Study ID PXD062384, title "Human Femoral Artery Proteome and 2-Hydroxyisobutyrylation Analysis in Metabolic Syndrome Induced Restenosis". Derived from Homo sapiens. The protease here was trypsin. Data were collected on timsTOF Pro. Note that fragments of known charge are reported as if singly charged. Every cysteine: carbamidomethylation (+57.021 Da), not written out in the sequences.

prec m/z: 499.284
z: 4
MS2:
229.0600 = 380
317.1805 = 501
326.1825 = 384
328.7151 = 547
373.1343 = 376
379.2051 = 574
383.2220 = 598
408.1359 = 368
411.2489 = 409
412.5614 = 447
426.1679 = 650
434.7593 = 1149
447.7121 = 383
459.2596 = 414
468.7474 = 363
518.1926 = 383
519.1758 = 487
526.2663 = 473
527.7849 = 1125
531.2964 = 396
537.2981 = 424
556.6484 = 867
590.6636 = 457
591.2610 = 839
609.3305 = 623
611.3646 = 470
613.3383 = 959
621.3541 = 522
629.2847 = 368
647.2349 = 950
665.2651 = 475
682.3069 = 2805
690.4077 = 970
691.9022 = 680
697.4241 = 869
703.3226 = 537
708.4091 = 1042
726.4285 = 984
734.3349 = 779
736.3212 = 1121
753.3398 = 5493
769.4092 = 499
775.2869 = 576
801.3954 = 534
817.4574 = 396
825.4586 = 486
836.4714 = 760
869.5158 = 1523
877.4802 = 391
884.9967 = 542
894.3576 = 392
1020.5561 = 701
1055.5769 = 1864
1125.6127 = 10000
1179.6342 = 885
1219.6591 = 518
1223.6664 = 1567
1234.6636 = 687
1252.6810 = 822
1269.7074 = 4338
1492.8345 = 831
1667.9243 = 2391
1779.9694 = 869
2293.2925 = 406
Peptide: unknown
Measured neutral mass: 1993.107 Da